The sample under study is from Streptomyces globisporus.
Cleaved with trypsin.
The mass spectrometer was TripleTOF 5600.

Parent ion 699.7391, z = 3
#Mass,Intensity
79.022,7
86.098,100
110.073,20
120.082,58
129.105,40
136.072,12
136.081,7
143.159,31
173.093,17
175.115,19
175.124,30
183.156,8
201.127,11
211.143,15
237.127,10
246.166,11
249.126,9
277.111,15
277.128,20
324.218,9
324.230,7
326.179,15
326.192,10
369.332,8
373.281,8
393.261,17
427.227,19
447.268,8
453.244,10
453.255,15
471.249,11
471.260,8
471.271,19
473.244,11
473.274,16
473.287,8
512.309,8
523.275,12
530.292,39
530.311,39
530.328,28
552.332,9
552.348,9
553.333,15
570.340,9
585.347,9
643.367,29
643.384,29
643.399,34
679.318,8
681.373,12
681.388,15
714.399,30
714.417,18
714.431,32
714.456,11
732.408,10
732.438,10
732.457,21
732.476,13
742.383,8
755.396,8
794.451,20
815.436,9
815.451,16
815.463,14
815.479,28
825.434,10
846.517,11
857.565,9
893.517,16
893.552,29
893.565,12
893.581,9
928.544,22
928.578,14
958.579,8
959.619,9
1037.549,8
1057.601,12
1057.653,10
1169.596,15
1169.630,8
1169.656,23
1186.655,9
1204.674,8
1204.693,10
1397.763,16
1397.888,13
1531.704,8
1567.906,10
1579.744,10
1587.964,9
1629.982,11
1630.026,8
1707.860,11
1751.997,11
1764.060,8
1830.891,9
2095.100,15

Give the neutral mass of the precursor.
2096.195 Da, from (m/z − 1.00728) × 3.

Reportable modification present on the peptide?
Nope.

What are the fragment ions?
473.287 -> y4, 530.311 -> y5 +G, 643.384 -> y6 +L, 714.431 -> y7 +A, 815.479 -> y8 +T, 928.544 -> y9 +L, 1057.601 -> y10 +E, 1204.674 -> y11 +F, 471.260 -> b4, 681.388 -> b6 +PI, 893.552 -> b8 +LV, 447.268 -> b8(2+), 1169.656 -> b10 +FE, 1567.906 -> b14, 1186.655 -> y11-H2O, 643.367 -> y12-H2O(2+), 453.244 -> b4-H2O, 324.230 -> int(LPI), 86.098 -> L/I immonium, 120.082 -> F immonium

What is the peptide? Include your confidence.
DNKLPILVFELTALGNIAR
Assignment confidence: high
Alternatives: -

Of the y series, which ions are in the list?
y4, y5, y6, y7, y8, y9, y10 and y11.

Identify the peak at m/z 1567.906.
The signal at m/z 1567.906 corresponds to b14, namely the first 14 residues (DNKLPILVFELTAL), charge 1+.

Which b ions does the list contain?
b4, b6, b8, b10 and b14.

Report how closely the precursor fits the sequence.
A theoretical m/z of 699.7404 puts the error at -1.9 ppm.